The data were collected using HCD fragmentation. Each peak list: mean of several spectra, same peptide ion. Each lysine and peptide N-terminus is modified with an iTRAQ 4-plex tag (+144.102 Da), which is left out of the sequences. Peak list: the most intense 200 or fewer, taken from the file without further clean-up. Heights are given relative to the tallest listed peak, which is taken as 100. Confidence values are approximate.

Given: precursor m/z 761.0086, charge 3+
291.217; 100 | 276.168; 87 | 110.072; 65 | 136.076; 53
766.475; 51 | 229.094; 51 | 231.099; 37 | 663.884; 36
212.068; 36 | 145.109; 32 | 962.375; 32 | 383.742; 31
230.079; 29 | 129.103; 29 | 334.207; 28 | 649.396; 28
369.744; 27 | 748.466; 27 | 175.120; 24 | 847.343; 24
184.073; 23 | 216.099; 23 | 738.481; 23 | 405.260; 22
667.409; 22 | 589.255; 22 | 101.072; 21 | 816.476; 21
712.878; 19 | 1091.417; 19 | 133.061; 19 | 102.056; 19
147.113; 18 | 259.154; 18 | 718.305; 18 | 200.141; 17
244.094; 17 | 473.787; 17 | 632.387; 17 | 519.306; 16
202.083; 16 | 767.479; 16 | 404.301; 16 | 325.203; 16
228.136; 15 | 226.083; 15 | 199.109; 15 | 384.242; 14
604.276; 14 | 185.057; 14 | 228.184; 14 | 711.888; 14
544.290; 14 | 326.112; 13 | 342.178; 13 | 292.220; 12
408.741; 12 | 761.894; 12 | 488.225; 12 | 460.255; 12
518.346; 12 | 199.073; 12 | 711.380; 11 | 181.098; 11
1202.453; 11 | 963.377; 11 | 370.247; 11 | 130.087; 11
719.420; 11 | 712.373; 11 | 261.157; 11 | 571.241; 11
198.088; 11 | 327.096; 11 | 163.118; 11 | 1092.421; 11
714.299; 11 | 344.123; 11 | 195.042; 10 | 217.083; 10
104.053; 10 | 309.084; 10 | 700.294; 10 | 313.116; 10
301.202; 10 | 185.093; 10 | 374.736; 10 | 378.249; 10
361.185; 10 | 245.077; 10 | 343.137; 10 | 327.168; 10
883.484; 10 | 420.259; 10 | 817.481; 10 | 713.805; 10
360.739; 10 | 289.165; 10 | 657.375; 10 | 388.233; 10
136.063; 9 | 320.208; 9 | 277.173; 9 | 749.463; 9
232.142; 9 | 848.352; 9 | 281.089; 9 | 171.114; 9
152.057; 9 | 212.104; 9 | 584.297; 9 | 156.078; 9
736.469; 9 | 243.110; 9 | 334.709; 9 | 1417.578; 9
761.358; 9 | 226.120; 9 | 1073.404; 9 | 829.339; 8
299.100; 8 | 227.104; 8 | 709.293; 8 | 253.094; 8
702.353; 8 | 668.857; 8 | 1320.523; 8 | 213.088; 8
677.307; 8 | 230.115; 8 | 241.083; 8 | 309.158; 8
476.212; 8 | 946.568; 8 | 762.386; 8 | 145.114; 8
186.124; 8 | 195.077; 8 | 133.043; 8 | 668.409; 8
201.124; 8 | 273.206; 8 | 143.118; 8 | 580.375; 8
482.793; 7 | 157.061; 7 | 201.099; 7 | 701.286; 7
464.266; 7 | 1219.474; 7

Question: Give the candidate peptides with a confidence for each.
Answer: KYSVPTQEDEEES(+79.97)DTR - 99%

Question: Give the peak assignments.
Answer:
101.072  imm. Q
102.056  imm. E
136.076  imm. Y
145.109  cleaved tag
175.120  y1
276.168  y2
277.173  y2 13C
309.158  int PTQ-H2O
325.203  b3-H2O²⁺
327.168  int PTQ
334.207  b3²⁺
334.709  b3²⁺ 13C
344.123  y5²⁺
374.736  b4-H2O²⁺
383.742  b4²⁺
384.242  b4²⁺ 13C
473.787  b6-H2O²⁺
482.793  b6²⁺
571.241  int PTQED
580.375  b2
649.396  b3-H2O
667.409  b3
668.409  b3 13C
668.857  b9²⁺
709.293  y12-H3PO4²⁺
718.305  y6-H3PO4
738.481  a4
748.466  b4-H2O
749.463  b4-H2O 13C
766.475  b4
767.479  b4 13C
847.343  y7-H3PO4
848.352  y7-H3PO4 13C
946.568  b6-H2O
962.375  y8-H3PO4
963.377  y8-H3PO4 13C
1091.417  y9-H3PO4
1092.421  y9-H3PO4 13C
1219.474  y10-H3PO4
1320.523  y11-H3PO4
1417.578  y12-H3PO4

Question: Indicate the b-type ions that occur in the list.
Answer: b2, b3, b4, b6 and b9.